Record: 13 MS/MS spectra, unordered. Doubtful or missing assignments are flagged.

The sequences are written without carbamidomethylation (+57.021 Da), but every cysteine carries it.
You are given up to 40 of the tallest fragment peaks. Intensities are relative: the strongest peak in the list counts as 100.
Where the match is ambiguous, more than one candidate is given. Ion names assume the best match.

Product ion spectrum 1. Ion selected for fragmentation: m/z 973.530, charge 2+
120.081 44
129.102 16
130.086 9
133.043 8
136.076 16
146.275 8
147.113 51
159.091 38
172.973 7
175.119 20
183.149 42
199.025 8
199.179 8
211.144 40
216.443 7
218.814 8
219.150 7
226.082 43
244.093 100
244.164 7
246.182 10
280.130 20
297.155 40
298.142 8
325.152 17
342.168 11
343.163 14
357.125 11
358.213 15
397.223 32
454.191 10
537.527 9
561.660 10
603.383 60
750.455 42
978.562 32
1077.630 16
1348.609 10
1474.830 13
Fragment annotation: 147.113 [y1], 246.182 [y2], 603.383 [y5], 750.455 [y6], 978.562 [y8], 1077.630 [y9], 244.093 [b2], 343.163 [b3], 129.102 [y1-H2O], 130.086 [y1-NH3], 226.082 [b2-H2O], 325.152 [b3-H2O], 454.191 [b4-H2O], 183.149 [internal-PL-CO], 211.144 [internal-PL], 358.213 [internal-FPL], 397.223 [internal-PLW], 120.081 [F immonium], 159.091 [W immonium]
Peptide call: ENVEPLWVIDFPLFVK picked at isotope +1 (firm)
PTMs: none | Matched intensity: 73% | Backbone bonds with an ion: 8 of 15

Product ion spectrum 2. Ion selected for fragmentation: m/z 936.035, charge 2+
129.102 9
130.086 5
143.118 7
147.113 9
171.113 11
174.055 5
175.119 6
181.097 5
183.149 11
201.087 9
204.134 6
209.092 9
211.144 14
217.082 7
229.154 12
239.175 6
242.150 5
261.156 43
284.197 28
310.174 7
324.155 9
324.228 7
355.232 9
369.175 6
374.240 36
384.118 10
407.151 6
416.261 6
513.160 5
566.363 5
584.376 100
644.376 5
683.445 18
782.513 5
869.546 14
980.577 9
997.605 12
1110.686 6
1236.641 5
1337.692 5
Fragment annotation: 147.113 [y1], 204.134 [y2], 261.156 [y3], 374.240 [y4], 584.376 [y6], 683.445 [y7], 782.513 [y8], 869.546 [y9], 997.605 [y10], 1110.686 [y11], 171.113 [b2], 284.197 [b3], 355.232 [b4], 129.102 [y1-H2O], 130.086 [y1-NH3], 980.577 [y10-NH3], 143.118 [a2], 183.149 [internal-PI-CO], 211.144 [internal-PI], 217.082 [internal-SE], 242.150 [internal-IQ], 324.228 [internal-PII]
Peptide call: GLLASEW(kyn)IQSVVPIIGGK (good)
PTMs: oxidation to kynurenine on W7 | Matched intensity: 75% | Backbone bonds with an ion: 13 of 17

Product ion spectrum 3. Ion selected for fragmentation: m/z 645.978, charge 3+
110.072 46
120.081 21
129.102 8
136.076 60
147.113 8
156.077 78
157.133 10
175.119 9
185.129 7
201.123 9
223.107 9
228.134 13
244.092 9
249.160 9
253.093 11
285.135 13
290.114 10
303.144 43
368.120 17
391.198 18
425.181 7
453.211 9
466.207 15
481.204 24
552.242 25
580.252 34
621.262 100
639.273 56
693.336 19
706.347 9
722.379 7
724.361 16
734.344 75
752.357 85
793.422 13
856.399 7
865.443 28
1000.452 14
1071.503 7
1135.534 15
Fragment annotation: 175.119 [y1], 752.357 [y6], 865.443 [y7], 856.399 [b7], 1071.503 [b9], 734.344 [y6-H2O], 120.081 [F immonium]
Peptide call: EENEQLLSQLTEFEAR (speculative)

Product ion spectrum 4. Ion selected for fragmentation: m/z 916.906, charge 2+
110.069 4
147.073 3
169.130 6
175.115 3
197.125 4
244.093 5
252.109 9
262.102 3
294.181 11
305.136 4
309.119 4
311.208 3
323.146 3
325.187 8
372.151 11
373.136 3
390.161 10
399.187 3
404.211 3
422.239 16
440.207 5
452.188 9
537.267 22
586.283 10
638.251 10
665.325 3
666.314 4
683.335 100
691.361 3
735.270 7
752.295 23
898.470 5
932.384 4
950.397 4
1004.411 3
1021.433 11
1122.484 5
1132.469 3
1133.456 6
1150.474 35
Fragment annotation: 262.102 [y3], 390.161 [y4], 586.283 [y6], 683.335 [y7], 252.109 [b2], 323.146 [b3], 452.188 [b4], 638.251 [b6], 752.295 [b7], 950.397 [b9], 1021.433 [b10], 1150.474 [b11], 244.093 [y3-H2O], 372.151 [y4-H2O], 373.136 [y4-NH3], 666.314 [y7-NH3], 305.136 [b3-H2O], 735.270 [b7-NH3], 932.384 [b9-H2O], 1004.411 [b10-NH3], 1132.469 [b11-H2O], 1133.456 [b11-NH3], 1122.484 [a11], 294.181 [internal-PPV], 325.187 [internal-PVQ], 399.187 [internal-PTAE], 422.239 [internal-PPVQ], 537.267 [internal-PPVQN(deam)]
Peptide call: HNAEGENPTAEPPVQN(deam)GA (good)
PTMs: deamidation on N16 | Matched intensity: 88% | Backbone bonds with an ion: 11 of 17

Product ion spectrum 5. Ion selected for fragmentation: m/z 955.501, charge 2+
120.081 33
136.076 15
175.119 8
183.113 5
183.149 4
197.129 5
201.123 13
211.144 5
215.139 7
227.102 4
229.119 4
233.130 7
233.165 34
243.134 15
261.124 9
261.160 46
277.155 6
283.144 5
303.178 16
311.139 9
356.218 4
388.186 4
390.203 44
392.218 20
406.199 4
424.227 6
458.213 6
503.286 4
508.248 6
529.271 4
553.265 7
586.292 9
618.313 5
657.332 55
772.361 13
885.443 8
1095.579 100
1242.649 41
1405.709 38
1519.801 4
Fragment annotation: 175.119 [y1], 303.178 [y2], 529.271 [y4], 586.292 [y5], 657.332 [y6], 772.361 [y7], 885.443 [y8], 1095.579 [y10], 1242.649 [y11], 1405.709 [y12], 261.160 [b2], 390.203 [b3], 503.286 [b4], 233.165 [a2], 183.149 [internal-PL-CO], 201.123 [internal-LD-CO], 211.144 [internal-PL], 215.139 [internal-LE-CO], 227.102 [internal-PE], 229.119 [internal-LD], 243.134 [internal-LE], 277.155 [internal-IY], 283.144 [internal-YF-CO], 311.139 [internal-YF], 356.218 [internal-LEI], 388.186 [internal-EIY-H2O], 406.199 [internal-EIY], 553.265 [internal-EIYF], 120.081 [F immonium], 136.076 [Y immonium]
Peptide call: FLEIYFPLLDAGPEQR picked at isotope +2 (firm)
PTMs: none | Matched intensity: 89% | Backbone bonds with an ion: 12 of 15

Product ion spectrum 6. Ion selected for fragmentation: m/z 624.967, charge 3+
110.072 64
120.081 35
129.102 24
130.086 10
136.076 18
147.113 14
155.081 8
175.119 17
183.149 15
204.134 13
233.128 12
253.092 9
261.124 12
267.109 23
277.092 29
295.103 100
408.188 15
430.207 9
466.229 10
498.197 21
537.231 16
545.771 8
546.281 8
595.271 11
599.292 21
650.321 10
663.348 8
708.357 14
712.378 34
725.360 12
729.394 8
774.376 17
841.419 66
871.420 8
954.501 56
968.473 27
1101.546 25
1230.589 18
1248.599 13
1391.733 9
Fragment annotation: 147.113 [y1], 204.134 [y2], 466.229 [y4], 595.271 [y5], 708.357 [y6], 871.420 [y7], 968.473 [y8], 774.376 [b7], 129.102 [y1-H2O], 130.086 [y1-NH3], 430.207 [internal-PFGQ], 650.321 [internal-PYIEF], 120.081 [F immonium], 136.076 [Y immonium]
Peptide call: KN(deam)TPFGQMPYIEFDGK (good) or KNTPFGQ(deam)MPYIEFDGK (speculative)
PTMs: deamidation on N2 | Matched intensity: 26% | Backbone bonds with an ion: 8 of 15

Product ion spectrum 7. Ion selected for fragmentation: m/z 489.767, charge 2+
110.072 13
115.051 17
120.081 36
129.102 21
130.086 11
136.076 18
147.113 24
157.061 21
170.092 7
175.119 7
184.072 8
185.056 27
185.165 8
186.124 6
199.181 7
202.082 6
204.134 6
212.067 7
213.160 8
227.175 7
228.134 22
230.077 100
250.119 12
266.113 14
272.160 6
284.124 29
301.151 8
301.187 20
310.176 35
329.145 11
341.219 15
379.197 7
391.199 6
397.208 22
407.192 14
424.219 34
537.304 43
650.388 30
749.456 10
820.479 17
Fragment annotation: 147.113 [y1], 310.176 [y2], 424.219 [y3], 537.304 [y4], 650.388 [y5], 749.456 [y6], 230.077 [b2], 329.145 [b3], 129.102 [y1-H2O], 130.086 [y1-NH3], 407.192 [y3-NH3], 212.067 [b2-H2O], 202.082 [a2], 301.151 [a3], 185.165 [internal-VI-CO], 199.181 [internal-II-CO], 213.160 [internal-VI], 227.175 [internal-II], 228.134 [internal-IN], 341.219 [internal-IIN], 391.199 [internal-INY], 136.076 [Y immonium]
Peptide call: NN(deam)VIINYK (tentative) or N(deam)NVIINYK (tentative)

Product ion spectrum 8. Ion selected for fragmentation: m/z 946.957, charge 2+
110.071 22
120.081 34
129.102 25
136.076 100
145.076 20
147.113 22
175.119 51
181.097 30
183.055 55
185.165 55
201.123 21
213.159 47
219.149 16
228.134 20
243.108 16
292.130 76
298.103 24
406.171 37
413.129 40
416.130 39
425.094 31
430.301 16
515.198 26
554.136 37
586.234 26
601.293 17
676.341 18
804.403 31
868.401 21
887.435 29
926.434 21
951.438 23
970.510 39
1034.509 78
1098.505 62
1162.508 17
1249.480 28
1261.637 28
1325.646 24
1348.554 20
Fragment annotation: 175.119 [y1], 868.401 [y7], 1162.508 [y9], 213.159 [b2], 951.438 [y8-CH4SO], 1098.505 [y9-CH4SO], 601.293 [b5-NH3], 185.165 [a2], 406.171 [internal-YQN], 120.081 [F immonium], 136.076 [Y immonium]
Peptide call: LVYQNIFM(ox)AM(diox)QSMIR (speculative) or LVYQNIFM(ox)AMQSM(diox)IR (speculative)

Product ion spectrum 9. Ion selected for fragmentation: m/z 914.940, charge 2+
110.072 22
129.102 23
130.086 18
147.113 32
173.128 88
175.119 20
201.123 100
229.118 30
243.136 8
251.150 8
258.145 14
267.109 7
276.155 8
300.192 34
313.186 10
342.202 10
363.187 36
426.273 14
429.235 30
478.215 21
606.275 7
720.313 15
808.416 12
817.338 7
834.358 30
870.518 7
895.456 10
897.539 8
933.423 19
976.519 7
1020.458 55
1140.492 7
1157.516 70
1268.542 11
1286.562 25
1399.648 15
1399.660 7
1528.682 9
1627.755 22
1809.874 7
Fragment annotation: 147.113 [y1], 276.155 [y2], 363.187 [y3], 478.215 [y4], 606.275 [y5], 720.313 [y6], 834.358 [y7], 933.423 [y8], 1020.458 [y9], 1157.516 [y10], 1286.562 [y11], 1399.648 [y12], 1528.682 [y13], 1627.755 [y14], 201.123 [b2], 300.192 [b3], 429.235 [b4], 808.416 [b7], 895.456 [b8], 129.102 [y1-H2O], 130.086 [y1-NH3], 258.145 [y2-H2O], 817.338 [y7-NH3], 1140.492 [y10-NH3], 1268.542 [y11-H2O], 976.519 [b9-H2O], 173.128 [a2], 229.118 [internal-VE], 243.136 [internal-EL], 267.109 [internal-EH], 342.202 [internal-VEL], 110.072 [H immonium]
Peptide call: TVVELEHSVNNQDSEK picked at isotope +1 (firm)
PTMs: none | Matched intensity: 91% | Backbone bonds with an ion: 14 of 15

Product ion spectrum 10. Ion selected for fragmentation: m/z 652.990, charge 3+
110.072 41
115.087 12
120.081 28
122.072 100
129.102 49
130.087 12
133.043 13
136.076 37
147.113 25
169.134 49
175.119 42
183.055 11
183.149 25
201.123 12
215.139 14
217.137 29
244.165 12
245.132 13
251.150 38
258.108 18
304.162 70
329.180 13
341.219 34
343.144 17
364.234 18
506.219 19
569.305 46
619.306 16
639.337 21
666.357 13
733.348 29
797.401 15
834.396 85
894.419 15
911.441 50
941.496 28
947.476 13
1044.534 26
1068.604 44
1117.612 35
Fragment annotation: 175.119 [y1], 304.162 [y2], 506.219 [y4], 619.306 [y5], 733.348 [y6], 834.396 [y7], 947.476 [y8], 1044.534 [y9], 569.305 [b5], 666.357 [b6], 797.401 [b7], 911.441 [b8], 894.419 [b8-NH3], 329.180 [internal-LTN], 343.144 [internal-PMN]
Peptide call: KPTNQPMNPLTNLSDER picked at isotope +2 (fair) or KPTNQPMN(deam)PLTNLSDER picked at isotope +1 (speculative)

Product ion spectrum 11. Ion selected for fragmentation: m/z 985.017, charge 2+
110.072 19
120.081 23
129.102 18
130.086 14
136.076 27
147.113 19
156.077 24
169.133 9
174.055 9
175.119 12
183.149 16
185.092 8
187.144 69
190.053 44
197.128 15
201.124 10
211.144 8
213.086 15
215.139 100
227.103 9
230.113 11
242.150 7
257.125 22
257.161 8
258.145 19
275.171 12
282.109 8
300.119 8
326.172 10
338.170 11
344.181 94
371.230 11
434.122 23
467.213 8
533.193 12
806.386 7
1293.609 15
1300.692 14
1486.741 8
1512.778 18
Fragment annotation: 156.077 [y1], 257.125 [y2], 1300.692 [y12], 1512.778 [y14], 215.139 [b2], 344.181 [b3], 1486.741 [b14], 197.128 [b2-H2O], 326.172 [b3-H2O], 187.144 [a2], 183.149 [internal-IP-CO], 185.092 [internal-PS], 201.124 [internal-SL], 211.144 [internal-IP], 213.086 [internal-PD], 282.109 [internal-DPS-H2O], 300.119 [internal-DPS], 110.072 [H immonium], 120.081 [F immonium]
Peptide call: TLEIPDPSNFASLTLITH (good)
PTMs: none | Matched intensity: 62% | Backbone bonds with an ion: 7 of 17

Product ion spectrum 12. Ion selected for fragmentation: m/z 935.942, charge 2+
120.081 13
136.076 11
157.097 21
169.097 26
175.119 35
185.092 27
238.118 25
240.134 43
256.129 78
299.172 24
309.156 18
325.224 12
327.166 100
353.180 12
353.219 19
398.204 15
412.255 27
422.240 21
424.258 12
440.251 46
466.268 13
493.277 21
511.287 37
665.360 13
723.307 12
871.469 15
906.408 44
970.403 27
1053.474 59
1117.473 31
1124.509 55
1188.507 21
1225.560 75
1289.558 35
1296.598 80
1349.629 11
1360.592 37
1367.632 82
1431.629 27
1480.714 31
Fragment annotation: 175.119 [y1], 723.307 [y6], 970.403 [y8], 1117.473 [y9], 1188.507 [y10], 1289.558 [y11], 1360.592 [y12], 1431.629 [y13], 185.092 [b2], 256.129 [b3], 327.166 [b4], 440.251 [b5], 511.287 [b6], 906.408 [y8-CH4SO], 1053.474 [y9-CH4SO], 1124.509 [y10-CH4SO], 1225.560 [y11-CH4SO], 1296.598 [y12-CH4SO], 1367.632 [y13-CH4SO], 1480.714 [y14-CH4SO], 238.118 [b3-H2O], 309.156 [b4-H2O], 422.240 [b5-H2O], 493.277 [b6-H2O], 665.360 [b8-H2O], 157.097 [a2], 299.172 [a4], 412.255 [a5], 169.097 [internal-PA], 240.134 [internal-PAA], 353.219 [internal-PAAL], 424.258 [internal-PAALA], 120.081 [F immonium]
Peptide call: SPAALAATAFGW(kyn)TGNM(ox)ER (good)
PTMs: oxidation to kynurenine on W12 and oxidation on M16 | Matched intensity: 93% | Backbone bonds with an ion: 11 of 17

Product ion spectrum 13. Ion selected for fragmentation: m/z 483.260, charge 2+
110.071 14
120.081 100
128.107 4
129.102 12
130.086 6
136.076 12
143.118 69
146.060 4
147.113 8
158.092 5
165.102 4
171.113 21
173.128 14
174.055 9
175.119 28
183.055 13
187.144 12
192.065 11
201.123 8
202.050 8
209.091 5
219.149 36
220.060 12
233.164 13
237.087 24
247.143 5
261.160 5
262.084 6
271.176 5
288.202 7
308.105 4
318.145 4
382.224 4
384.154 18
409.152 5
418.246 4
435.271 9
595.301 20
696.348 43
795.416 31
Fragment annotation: 175.119 [y1], 288.202 [y2], 435.271 [y3], 595.301 [y4], 696.348 [y5], 795.416 [y6], 171.113 [b2], 158.092 [y1-NH3], 271.176 [y2-NH3], 418.246 [y3-NH3], 143.118 [a2], 173.128 [internal-VT-CO], 201.123 [internal-VT], 233.164 [internal-FI-CO], 261.160 [internal-FI], 262.084 [internal-TC], 308.105 [internal-CF], 409.152 [internal-TCF], 120.081 [F immonium]
Peptide call: GIVTCFIR (good)
PTMs: only the fixed ones | Matched intensity: 64% | Backbone bonds with an ion: 6 of 7

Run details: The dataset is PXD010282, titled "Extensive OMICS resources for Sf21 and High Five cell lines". The study covers Spodoptera frugiperda and Trichoplusia ni. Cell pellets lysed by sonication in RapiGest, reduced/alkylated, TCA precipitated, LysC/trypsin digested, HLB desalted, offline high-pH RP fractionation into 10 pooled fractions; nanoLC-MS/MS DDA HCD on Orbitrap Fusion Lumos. Proteins were cut into peptides with trypsin. Fragments with a clear isotope pattern were recalculated as singly charged ions.